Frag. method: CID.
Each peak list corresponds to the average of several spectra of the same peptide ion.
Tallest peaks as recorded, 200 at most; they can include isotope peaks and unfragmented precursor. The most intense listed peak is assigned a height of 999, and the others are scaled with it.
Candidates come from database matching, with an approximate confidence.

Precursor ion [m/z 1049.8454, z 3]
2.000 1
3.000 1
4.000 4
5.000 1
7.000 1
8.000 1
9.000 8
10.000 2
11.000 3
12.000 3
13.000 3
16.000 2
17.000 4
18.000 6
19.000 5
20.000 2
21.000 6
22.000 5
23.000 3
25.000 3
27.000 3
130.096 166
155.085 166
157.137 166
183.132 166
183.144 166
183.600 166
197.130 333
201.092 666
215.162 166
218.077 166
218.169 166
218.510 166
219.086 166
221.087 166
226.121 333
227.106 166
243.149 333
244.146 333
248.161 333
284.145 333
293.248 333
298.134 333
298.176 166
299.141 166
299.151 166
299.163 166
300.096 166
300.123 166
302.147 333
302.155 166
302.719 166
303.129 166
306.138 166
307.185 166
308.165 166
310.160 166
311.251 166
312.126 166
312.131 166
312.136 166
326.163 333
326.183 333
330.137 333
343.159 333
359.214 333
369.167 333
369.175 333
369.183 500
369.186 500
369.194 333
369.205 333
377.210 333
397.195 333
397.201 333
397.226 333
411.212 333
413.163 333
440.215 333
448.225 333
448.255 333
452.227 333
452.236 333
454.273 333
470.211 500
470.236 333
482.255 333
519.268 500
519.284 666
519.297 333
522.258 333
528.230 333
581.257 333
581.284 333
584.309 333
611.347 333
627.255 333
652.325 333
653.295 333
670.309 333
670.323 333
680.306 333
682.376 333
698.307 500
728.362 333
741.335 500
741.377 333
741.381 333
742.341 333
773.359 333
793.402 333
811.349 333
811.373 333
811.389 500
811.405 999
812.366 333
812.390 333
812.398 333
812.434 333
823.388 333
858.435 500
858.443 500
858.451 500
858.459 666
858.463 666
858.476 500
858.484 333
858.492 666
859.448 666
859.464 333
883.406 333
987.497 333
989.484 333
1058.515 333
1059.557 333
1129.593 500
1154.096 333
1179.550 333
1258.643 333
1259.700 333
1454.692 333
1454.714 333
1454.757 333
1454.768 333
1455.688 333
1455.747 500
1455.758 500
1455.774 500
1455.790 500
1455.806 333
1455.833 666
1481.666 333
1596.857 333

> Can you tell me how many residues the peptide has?
Residues: 32.

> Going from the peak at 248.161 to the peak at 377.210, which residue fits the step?
The observed gap, 129.049, agrees with the residue mass of glutamate (E), 129.043.

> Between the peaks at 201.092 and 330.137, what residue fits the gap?
Gap: 129.045 | Match: glutamate (E) | Residue mass: 129.043

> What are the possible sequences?
EAEPEAALPAAETEAAAAPVEAAEPEIAAETK (0.99)

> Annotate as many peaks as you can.
201.09 b2, 519.28 y5, 858.46 y8, 369.18 int(PEAA), 698.31 b7, 811.39 b8, 1129.59 y11, 1455.75 y14 isotope, 248.16 y2, 302.15 a3, 330.14 b3, 377.21 y3, 448.26 y4, 470.24 int(PAAET), 627.26 b6, 670.31 a7, 670.32 y13-H2O++, 680.31 b7-H2O, 793.40 b8-H2O, 812.39 b8 isotope, 987.50 y9, 1058.52 y10, 1179.55 b12, 1258.64 y12, 1454.76 y14, 1596.86 y16, 308.17 y6-NH3++, 312.13 b3-H2O

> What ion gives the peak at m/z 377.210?
That's y3 at m/z 377.210, in other words the last 3 residues (ETK), charge 1+.

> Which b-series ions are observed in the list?
b2, b3, b6, b7, b8 and b12.

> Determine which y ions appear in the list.
y2, y3, y4, y5, y8, y9, y10, y11, y12, y14 and y16.